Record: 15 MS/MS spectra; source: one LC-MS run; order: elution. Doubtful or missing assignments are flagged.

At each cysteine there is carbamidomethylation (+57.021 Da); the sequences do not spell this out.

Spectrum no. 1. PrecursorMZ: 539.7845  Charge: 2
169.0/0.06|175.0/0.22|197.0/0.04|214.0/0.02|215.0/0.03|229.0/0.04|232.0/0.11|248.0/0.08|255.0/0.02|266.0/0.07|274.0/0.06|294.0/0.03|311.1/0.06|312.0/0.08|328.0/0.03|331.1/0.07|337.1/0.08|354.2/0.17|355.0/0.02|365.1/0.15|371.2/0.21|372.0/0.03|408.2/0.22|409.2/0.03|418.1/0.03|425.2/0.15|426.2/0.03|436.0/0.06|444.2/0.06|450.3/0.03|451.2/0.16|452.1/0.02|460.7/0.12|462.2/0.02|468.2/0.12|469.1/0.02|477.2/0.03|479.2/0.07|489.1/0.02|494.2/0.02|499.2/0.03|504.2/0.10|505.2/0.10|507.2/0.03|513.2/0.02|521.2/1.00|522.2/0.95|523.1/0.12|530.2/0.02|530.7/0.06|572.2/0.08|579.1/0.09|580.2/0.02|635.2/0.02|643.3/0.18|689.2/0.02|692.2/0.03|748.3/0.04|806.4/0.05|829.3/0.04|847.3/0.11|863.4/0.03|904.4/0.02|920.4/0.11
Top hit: SAGGYAQLVGR, probability 0.99
PTMs: none; Bond coverage: 9 of 10; Observed mass: 1077.554 Da; Order not fixed by the main ion series: S1-A2
Annotation: 175.0 is y1, 214.0 is y2-H2O, 215.0 is y2-NH3, 232.0 is y2, 255.0 is b4-H2O, 331.1 is y3, 418.1 is b5-H2O, 436.0 is b5, 444.2 is y4, 460.7 is y9^2+, 489.1 is b6-H2O, 507.2 is b6, 530.7 is p-H2O^2+, 572.2 is y5, 635.2 is b7, 643.3 is y6, 748.3 is b8, 806.4 is y7, 829.3 is b9-H2O, 847.3 is b9, 863.4 is y8, 904.4 is b10, 920.4 is y9

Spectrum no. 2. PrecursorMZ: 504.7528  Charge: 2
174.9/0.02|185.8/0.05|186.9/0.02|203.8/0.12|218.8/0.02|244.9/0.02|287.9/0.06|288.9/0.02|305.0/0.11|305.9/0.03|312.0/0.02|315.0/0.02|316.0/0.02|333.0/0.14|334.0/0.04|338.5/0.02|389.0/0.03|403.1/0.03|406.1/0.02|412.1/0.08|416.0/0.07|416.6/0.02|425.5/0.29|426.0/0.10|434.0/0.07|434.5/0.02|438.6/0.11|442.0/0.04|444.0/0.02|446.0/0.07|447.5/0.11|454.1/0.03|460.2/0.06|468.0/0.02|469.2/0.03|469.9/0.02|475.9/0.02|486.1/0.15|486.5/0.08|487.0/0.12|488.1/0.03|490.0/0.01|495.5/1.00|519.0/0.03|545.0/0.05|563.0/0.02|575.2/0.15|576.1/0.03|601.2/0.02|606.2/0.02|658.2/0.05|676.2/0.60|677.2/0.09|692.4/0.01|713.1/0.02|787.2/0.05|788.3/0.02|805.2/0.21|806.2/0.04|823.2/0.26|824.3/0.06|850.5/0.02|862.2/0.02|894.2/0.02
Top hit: GGAFTELEGK, probability 0.99
PTMs: none; Bond coverage: 7 of 9; Observed mass: 1007.491 Da; Order not fixed by the main ion series: L7-E8
Annotation: 185.8 is b3, 203.8 is y2, 305.0 is a4, 333.0 is b4 or y3, 406.1 is a5, 412.1 is y7^2+, 416.0 is b5-H2O, 434.0 is b5, 438.6 is y8-H2O^2+, 446.0 is y4, 447.5 is y8^2+, 495.5 is p-H2O^2+, 545.0 is b6-H2O, 563.0 is b6, 575.2 is y5, 576.1 is y5 13C, 676.2 is y6, 677.2 is y6 13C, 787.2 is b8-H2O, 788.3 is b8-H2O 13C, 805.2 is b8, 823.2 is y7, 824.3 is y7 13C, 862.2 is b9

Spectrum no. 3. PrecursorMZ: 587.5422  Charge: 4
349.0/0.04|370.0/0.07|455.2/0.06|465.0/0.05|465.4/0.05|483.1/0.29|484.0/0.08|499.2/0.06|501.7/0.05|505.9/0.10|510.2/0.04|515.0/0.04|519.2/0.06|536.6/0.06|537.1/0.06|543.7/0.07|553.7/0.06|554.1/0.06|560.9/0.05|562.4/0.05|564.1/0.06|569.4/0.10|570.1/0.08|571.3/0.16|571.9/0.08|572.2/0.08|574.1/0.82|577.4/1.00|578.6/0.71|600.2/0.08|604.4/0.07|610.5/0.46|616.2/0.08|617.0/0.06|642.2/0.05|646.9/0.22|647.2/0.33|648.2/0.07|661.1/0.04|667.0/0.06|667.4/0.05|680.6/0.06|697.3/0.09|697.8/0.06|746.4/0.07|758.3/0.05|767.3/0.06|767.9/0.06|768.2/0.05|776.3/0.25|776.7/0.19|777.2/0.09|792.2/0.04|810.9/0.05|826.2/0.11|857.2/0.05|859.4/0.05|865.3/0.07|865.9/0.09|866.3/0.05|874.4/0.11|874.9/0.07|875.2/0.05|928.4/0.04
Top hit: EGSGGLVPVGTTGESPTLSHAEHK, probability 0.90
PTMs: none; Bond coverage: 4 of 23; Observed mass: 2346.140 Da; Order not fixed by the main ion series: E1-V7, G10-T12, G13-K24
Annotation: 483.1 is b6-H2O, 600.2 is b7, 647.2 is y12^2+, 697.3 is b8 or y13^2+, 776.3 is y15^2+, 826.2 is y16^2+, 874.4 is y17^2+

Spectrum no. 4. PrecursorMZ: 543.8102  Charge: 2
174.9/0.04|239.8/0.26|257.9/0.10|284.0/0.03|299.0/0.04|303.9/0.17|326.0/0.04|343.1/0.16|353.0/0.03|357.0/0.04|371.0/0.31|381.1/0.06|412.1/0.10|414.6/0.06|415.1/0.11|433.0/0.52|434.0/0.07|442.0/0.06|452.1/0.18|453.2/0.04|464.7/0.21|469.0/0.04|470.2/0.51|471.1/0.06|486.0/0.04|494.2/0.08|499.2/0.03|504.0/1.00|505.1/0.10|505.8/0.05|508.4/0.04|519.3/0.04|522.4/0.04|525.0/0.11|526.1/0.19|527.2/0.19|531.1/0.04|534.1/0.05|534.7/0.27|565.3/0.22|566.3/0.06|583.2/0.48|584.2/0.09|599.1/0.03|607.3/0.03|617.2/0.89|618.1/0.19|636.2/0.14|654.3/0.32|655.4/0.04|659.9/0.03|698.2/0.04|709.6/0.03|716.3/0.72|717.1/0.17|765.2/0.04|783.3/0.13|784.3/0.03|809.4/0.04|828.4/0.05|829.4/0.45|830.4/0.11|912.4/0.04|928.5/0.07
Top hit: ASVIVLAEER, probability 0.99
PTMs: none; Bond coverage: 8 of 9; Observed mass: 1085.606 Da; Order not fixed by the main ion series: A1-S2
Annotation: 174.9 is y1, 303.9 is y2, 343.1 is a4, 353.0 is b4-H2O, 371.0 is b4, 415.1 is y3-H2O or y7^2+, 433.0 is y3, 434.0 is y3 13C, 452.1 is b5-H2O, 453.2 is b5-H2O 13C, 464.7 is y8^2+, 470.2 is b5, 471.1 is b5 13C, 486.0 is y4-H2O, 504.0 is y4, 505.1 is y4 13C, 534.7 is p-H2O^2+, 565.3 is b6-H2O, 566.3 is b6-H2O 13C, 583.2 is b6, 584.2 is b6 13C, 599.1 is y5-H2O, 617.2 is y5, 618.1 is y5 13C, 636.2 is b7-H2O, 654.3 is b7, 655.4 is b7 13C, 698.2 is y6-H2O, 716.3 is y6, 717.1 is y6 13C, 783.3 is b8, 784.3 is b8 13C, 829.4 is y7, 830.4 is y7 13C, 912.4 is b9, 928.5 is y8

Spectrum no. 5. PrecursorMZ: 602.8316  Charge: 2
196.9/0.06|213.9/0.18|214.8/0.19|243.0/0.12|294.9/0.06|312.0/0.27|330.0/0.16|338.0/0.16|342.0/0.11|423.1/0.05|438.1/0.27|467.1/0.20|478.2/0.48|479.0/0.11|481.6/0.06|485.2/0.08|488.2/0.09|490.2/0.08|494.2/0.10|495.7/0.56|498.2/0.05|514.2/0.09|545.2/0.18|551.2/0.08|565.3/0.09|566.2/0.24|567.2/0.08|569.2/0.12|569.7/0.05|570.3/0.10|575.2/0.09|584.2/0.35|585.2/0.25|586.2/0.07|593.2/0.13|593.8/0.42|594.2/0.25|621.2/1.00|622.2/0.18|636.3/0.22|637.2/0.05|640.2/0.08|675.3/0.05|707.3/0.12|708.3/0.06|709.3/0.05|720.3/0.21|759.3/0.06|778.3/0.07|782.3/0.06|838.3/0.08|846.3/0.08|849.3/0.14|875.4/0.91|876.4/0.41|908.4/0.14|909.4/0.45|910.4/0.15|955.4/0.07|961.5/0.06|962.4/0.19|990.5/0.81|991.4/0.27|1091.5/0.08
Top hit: LTDPAAAAAYLK, probability 0.99
PTMs: none; Bond coverage: 9 of 11; Observed mass: 1203.649 Da; Order not fixed by the main ion series: Y10-K12
Annotation: 196.9 is b2-H2O, 214.8 is b2, 243.0 is y2-NH3, 312.0 is b3-H2O, 330.0 is b3, 423.1 is y3, 438.1 is y9^2+, 494.2 is y4, 495.7 is y10^2+, 498.2 is b5, 551.2 is b6-H2O, 565.3 is y5, 569.2 is b6, 593.8 is p-H2O^2+, 636.3 is y6, 637.2 is y6 13C, 640.2 is b7, 707.3 is y7, 708.3 is y7 13C, 778.3 is y8, 782.3 is b9, 875.4 is y9, 876.4 is y9 13C, 990.5 is y10, 991.4 is y10 13C, 1091.5 is y11

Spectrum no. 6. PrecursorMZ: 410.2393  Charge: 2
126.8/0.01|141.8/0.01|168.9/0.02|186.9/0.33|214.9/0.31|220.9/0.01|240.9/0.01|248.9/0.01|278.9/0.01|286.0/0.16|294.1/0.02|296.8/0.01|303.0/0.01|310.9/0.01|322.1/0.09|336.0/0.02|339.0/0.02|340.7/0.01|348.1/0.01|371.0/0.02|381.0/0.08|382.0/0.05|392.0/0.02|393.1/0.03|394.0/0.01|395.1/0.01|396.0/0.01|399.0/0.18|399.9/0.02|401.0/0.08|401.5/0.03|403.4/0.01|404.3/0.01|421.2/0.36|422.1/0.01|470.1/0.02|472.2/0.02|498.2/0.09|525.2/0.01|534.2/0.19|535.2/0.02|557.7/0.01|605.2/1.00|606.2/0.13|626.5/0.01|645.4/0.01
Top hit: DVALVFR, probability 0.99
PTMs: none; Bond coverage: 4 of 6; Observed mass: 818.464 Da; Order not fixed by the main ion series: D1-V2, F6-R7
Annotation: 186.9 is a2, 214.9 is b2, 286.0 is b3, 322.1 is y2, 371.0 is a4, 381.0 is b4-H2O, 399.0 is b4, 399.9 is b4 13C, 401.0 is p-H2O^2+, 421.2 is y3, 422.1 is y3 13C, 498.2 is b5, 534.2 is y4, 535.2 is y4 13C, 605.2 is y5, 606.2 is y5 13C

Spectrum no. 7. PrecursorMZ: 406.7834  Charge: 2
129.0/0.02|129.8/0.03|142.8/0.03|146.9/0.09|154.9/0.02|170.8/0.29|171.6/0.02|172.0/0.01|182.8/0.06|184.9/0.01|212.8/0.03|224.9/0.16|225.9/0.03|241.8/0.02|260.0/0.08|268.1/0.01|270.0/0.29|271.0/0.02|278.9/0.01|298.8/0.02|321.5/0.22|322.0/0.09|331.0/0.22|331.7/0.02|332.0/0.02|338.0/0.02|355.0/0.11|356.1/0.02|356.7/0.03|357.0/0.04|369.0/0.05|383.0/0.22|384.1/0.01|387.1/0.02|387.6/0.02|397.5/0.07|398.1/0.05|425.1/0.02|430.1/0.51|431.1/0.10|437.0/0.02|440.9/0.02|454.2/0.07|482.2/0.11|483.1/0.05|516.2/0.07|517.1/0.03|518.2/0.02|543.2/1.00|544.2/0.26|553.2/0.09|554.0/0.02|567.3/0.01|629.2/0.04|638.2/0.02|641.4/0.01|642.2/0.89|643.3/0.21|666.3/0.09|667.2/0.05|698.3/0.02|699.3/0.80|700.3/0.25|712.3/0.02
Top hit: LGVLVALK, probability 0.99
PTMs: none; Bond coverage: 7 of 7; Observed mass: 811.552 Da; Order not fixed by the main ion series: none
Annotation: 129.8 is y1-NH3, 146.9 is y1, 170.8 is b2, 260.0 is y2, 270.0 is b3, 321.5 is y6^2+, 331.0 is y3, 383.0 is b4, 384.1 is b4 13C, 430.1 is y4, 431.1 is y4 13C, 454.2 is a5, 482.2 is b5, 543.2 is y5, 544.2 is y5 13C, 553.2 is b6, 554.0 is b6 13C, 642.2 is y6, 643.3 is y6 13C, 666.3 is b7, 667.2 is b7 13C, 699.3 is y7, 700.3 is y7 13C

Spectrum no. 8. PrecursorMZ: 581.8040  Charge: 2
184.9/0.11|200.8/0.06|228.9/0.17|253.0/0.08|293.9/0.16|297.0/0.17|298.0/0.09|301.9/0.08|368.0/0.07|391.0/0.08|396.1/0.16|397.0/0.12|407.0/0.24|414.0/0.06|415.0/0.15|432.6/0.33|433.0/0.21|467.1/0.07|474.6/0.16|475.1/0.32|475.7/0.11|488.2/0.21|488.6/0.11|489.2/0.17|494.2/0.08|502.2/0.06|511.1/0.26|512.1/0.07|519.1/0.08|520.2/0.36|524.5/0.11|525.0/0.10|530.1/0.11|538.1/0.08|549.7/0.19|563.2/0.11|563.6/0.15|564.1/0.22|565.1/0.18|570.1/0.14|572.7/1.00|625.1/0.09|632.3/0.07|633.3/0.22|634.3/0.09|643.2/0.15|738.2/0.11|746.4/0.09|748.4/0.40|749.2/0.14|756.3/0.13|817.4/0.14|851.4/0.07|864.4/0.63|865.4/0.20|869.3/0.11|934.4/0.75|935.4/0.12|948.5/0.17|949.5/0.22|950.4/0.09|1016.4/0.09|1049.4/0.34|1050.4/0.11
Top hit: IDGEDLLIM(+15.99)K, probability 0.99
PTMs: oxidation on M9; Bond coverage: 8 of 9; Observed mass: 1161.593 Da; Order not fixed by the main ion series: G3-E4
Annotation: 293.9 is y2, 407.0 is y3, 415.0 is b4, 502.2 is y4-H2O, 520.2 is y4, 530.1 is b5, 572.7 is p-H2O^2+, 625.1 is b6-H2O, 633.3 is y5, 634.3 is y5 13C, 643.2 is b6, 738.2 is b7-H2O, 748.4 is y6, 749.2 is y6 13C, 756.3 is b7, 851.4 is b8-H2O, 869.3 is b8, 934.4 is y8, 935.4 is y8 13C, 1016.4 is b9, 1049.4 is y9, 1050.4 is y9 13C

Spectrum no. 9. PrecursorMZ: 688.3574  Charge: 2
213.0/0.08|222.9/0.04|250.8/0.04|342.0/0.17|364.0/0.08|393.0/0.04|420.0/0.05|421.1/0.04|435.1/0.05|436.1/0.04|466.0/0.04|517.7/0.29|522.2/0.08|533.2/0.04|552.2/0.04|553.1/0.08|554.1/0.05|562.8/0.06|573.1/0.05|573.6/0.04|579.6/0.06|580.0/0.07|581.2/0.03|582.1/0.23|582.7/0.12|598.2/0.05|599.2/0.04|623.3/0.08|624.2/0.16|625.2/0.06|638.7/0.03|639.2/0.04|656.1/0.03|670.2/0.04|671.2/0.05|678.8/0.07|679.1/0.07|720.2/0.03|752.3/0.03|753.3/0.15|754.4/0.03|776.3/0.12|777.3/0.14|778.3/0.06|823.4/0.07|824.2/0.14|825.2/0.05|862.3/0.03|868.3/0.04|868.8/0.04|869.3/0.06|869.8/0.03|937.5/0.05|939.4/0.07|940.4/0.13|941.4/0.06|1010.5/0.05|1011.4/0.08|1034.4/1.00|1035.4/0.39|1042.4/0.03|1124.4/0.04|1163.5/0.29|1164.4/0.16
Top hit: VIEPLAEASFDGK, probability 0.99
PTMs: none; Bond coverage: 9 of 12; Observed mass: 1374.700 Da; Order not fixed by the main ion series: F10-K13
Annotation: 213.0 is b2, 342.0 is b3, 466.0 is y4, 517.7 is y10^2+, 552.2 is b5, 553.1 is y5, 582.1 is y11^2+, 623.3 is b6, 624.2 is y6, 625.2 is y6 13C, 638.7 is y12^2+, 752.3 is b7, 753.3 is y7, 754.4 is y7 13C, 823.4 is b8, 824.2 is y8, 825.2 is y8 13C, 937.5 is y9, 1034.4 is y10, 1035.4 is y10 13C, 1163.5 is y11, 1164.4 is y11 13C

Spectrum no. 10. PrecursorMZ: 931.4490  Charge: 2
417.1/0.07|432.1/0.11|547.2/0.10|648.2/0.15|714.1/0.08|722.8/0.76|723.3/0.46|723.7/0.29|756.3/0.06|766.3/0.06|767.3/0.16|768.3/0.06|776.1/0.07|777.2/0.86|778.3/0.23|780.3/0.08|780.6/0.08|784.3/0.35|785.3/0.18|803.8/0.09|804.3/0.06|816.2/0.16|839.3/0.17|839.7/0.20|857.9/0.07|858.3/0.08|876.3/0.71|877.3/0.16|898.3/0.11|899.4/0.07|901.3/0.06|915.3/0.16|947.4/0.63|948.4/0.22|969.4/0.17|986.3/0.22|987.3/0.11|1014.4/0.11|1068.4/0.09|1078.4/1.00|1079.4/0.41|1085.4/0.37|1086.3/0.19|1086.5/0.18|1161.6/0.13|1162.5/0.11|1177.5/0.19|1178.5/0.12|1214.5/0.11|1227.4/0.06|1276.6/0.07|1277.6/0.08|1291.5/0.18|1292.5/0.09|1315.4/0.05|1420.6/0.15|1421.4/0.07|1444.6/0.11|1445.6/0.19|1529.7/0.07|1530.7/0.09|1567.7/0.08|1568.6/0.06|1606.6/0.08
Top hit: AIAGEENVMAVETDVASR, probability 0.99
PTMs: none; Bond coverage: 13 of 17; Observed mass: 1860.883 Da; Order not fixed by the main ion series: A1-I2, G4-E5, A16-R18
Annotation: 432.1 is y4, 547.2 is y5, 648.2 is y6, 756.3 is a8, 766.3 is b8-H2O, 767.3 is b8-NH3, 768.3 is b8-NH3 13C, 777.2 is y7, 778.3 is y7 13C, 784.3 is b8, 785.3 is b8 13C, 803.8 is y15^2+, 839.3 is y16^2+, 858.3 is y8-H2O, 876.3 is y8, 877.3 is y8 13C, 898.3 is b9-NH3, 899.4 is b9-NH3 13C, 915.3 is b9, 947.4 is y9, 948.4 is y9 13C, 969.4 is b10-NH3, 986.3 is b10, 987.3 is b10 13C, 1068.4 is b11-NH3, 1078.4 is y10, 1079.4 is y10 13C, 1085.4 is b11, 1086.3 is b11 13C, 1177.5 is y11, 1178.5 is y11 13C, 1214.5 is b12, 1291.5 is y12, 1292.5 is y12 13C, 1315.4 is b13, 1420.6 is y13, 1421.4 is y13 13C, 1529.7 is b15, 1606.6 is y15

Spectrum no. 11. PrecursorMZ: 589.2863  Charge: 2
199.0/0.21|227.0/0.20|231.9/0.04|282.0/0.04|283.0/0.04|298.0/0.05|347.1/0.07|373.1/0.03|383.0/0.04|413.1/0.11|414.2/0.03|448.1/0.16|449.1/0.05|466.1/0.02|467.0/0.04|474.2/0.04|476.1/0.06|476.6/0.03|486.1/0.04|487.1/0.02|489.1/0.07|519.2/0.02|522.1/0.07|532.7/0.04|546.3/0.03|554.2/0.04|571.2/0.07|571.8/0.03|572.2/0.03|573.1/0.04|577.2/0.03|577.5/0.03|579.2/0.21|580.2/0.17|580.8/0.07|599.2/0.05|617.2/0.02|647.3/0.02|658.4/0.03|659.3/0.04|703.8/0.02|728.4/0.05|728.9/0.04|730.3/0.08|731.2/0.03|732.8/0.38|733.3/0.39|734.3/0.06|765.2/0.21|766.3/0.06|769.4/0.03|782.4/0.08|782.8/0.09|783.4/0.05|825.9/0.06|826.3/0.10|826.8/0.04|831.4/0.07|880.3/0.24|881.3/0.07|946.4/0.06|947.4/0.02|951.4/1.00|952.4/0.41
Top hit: LIADWMTDGR, probability 0.99
PTMs: none; Bond coverage: 7 of 9; Observed mass: 1176.558 Da; Order not fixed by the main ion series: G9-R10
Annotation: 199.0 is a2, 227.0 is b2, 347.1 is y3, 413.1 is b4, 414.2 is b4 13C, 448.1 is y4, 449.1 is y4 13C, 579.2 is y5, 599.2 is b5, 730.3 is b6, 731.2 is b6 13C, 765.2 is y6, 766.3 is y6 13C, 831.4 is b7, 880.3 is y7, 881.3 is y7 13C, 946.4 is b8, 947.4 is b8 13C, 951.4 is y8, 952.4 is y8 13C

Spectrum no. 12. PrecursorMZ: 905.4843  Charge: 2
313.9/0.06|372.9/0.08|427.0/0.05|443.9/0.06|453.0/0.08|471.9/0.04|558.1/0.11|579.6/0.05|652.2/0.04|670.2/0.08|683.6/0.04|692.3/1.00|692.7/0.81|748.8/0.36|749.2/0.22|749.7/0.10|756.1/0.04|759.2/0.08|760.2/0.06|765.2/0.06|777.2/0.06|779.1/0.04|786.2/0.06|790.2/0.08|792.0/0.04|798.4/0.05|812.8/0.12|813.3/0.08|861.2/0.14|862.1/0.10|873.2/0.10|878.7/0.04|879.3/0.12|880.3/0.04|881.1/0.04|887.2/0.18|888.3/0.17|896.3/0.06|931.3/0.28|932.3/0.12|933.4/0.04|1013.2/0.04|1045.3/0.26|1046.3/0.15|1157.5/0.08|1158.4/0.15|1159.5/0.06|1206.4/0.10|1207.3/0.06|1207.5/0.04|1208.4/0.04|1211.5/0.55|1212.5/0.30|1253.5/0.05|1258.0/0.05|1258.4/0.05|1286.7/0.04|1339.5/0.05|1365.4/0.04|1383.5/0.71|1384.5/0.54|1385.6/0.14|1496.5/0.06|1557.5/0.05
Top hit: EAILPQLNPTEQETVK, probability 0.90
PTMs: none; Bond coverage: 6 of 15; Observed mass: 1808.954 Da; Order not fixed by the main ion series: E1-I3, P5-Q6, P9-E11, Q12-K16
Annotation: 313.9 is b3, 427.0 is b4, 579.6 is y10^2+, 652.2 is b6, 692.3 is y12^2+, 748.8 is y13^2+, 765.2 is b7, 861.2 is b8-H2O, 879.3 is b8, 880.3 is b8 13C, 896.3 is p-H2O^2+, 931.3 is y8, 932.3 is y8 13C, 1045.3 is y9, 1046.3 is y9 13C, 1158.4 is y10, 1159.5 is y10 13C, 1206.4 is b11, 1207.3 is b11 13C, 1383.5 is y12, 1384.5 is y12 13C

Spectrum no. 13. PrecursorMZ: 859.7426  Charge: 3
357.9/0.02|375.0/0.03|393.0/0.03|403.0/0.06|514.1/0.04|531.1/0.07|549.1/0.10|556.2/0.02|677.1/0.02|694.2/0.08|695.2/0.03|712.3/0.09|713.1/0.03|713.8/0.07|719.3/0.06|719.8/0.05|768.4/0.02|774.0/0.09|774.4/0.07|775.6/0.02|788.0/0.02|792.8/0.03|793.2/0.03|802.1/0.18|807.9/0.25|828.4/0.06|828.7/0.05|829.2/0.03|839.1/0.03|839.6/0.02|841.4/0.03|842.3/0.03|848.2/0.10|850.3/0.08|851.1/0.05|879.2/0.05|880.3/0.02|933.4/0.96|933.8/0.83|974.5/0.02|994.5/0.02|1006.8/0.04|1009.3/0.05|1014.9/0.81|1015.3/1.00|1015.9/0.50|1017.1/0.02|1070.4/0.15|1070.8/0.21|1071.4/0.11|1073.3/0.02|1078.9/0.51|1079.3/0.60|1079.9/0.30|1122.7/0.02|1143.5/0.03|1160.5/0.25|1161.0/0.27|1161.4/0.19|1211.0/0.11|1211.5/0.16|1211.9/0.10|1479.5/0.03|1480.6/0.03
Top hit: GVTYQYPIAFDEEGKPTEFETR, probability 0.90
PTMs: none; Bond coverage: 9 of 21; Observed mass: 2576.206 Da; Order not fixed by the main ion series: G1-V2, P7-I8, D11-K15, P16-R22
Annotation: 549.1 is b5, 712.3 is b6, 713.1 is b6 13C, 719.3 is y12^2+, 774.0 is y19^3+, 792.8 is y13^2+, 807.9 is y20^3+, 828.4 is y14^2+, 850.3 is b15^2+, 879.2 is y7, 880.3 is y7 13C, 933.4 is y16^2+, 1015.3 is y17^2+, 1070.4 is y18-H2O^2+ or y18-NH3^2+, 1079.3 is y18^2+, 1122.7 is b10-H2O, 1161.0 is y19^2+, 1211.5 is y20^2+

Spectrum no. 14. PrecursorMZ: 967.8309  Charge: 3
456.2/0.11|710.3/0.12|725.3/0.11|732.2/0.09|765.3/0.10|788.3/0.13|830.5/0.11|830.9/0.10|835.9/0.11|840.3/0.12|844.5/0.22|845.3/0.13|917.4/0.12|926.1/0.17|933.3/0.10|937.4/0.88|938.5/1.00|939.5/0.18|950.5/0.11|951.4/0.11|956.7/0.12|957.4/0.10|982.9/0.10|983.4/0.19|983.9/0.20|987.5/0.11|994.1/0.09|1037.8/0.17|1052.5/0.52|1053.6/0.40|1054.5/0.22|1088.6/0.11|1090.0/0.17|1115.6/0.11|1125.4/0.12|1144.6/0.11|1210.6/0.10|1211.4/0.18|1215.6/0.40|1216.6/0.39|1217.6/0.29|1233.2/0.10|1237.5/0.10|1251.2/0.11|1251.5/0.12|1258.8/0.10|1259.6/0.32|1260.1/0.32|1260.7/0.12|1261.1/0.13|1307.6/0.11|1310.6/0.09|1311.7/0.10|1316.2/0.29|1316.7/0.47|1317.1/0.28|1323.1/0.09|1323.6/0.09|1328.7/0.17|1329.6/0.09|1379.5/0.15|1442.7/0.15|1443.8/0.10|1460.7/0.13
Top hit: EKFPLIEEDQVMGGLYDPDAGLVIPR, probability 0.70; or QKFPLIEEDQVMGGLYDPDAGLVIPR via the M+1 peak, probability 0.20
More than one peptide fits the precursor and some of the fragments.
Observed mass: 2900.471 Da
Annotation (best match): 725.3 is y7, 840.3 is y8 or b7-NH3, 937.4 is y9, 983.4 is b17^2+, 1052.5 is y10, 1053.6 is y10 13C, 1115.6 is b20-H2O^2+, 1215.6 is y11, 1216.6 is y11 13C, 1310.6 is b11-H2O or y12-H2O, 1311.7 is y12-NH3 or b11-NH3, 1328.7 is y12, 1329.6 is y12 13C, 1442.7 is y14, 1443.8 is y14 13C

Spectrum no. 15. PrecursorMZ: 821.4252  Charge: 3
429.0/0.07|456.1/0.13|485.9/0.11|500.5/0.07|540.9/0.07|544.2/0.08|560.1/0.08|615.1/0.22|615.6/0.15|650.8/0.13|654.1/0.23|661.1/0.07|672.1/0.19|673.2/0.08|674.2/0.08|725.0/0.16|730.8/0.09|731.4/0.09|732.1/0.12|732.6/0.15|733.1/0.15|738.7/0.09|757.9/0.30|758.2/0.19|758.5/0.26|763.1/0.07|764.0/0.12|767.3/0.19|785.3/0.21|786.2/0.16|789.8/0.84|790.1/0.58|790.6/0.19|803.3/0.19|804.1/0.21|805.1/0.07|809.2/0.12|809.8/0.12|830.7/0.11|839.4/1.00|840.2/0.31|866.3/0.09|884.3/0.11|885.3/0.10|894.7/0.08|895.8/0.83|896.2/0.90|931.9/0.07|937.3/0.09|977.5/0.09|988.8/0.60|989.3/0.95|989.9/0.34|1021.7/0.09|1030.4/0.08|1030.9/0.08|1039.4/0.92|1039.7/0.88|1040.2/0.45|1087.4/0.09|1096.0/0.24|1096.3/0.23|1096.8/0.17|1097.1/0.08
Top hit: GDVLTWLVDYANDGLRPETSLK, probability 0.99
PTMs: none; Bond coverage: 10 of 21; Observed mass: 2461.254 Da; Order not fixed by the main ion series: G1-V3, N12-D13, G14-K22
Annotation: 615.6 is y11^2+, 650.8 is y12^2+, 672.1 is b6, 673.2 is b6 13C, 732.1 is b13^2+, 732.6 is y13^2+, 785.3 is b7, 789.8 is y14^2+, 839.4 is y15^2+, 884.3 is b8, 896.2 is y16^2+, 989.3 is y17^2+, 1039.4 is y18^2+, 1096.0 is y19^2+

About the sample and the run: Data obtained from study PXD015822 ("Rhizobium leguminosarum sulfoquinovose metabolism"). organism=Rhizobium cf. leguminosarum. Conditions of this sample: material: whole cell lysate; treatment: sulfoquinovose. Digest: trypsin. Acquisition: CID on LTQ Orbitrap Elite. MS2 resolution: low (0.5 m/z tolerance).